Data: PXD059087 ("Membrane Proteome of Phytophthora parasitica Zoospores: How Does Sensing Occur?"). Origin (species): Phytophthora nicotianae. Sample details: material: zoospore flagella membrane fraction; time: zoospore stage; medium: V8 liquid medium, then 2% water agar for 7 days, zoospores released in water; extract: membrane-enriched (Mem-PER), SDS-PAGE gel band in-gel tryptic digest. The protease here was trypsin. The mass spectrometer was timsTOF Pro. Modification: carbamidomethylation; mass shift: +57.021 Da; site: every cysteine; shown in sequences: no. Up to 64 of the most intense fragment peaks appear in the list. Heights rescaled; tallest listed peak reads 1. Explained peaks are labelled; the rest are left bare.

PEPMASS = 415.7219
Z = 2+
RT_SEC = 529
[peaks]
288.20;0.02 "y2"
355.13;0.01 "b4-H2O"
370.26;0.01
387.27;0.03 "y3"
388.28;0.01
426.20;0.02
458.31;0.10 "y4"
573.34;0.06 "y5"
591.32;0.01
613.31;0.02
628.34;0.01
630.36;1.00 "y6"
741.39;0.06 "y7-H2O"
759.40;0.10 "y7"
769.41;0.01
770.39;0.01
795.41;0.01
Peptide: AEGDAVLR (prob. 99%)
Calculated monoisotopic mass: 829.4294 Da; Precursor error: -0.2 ppm; Cleavages seen: 6 of 7; Precursor neutral mass: 829.429 Da; Residues whose order the peaks leave open: L7-R8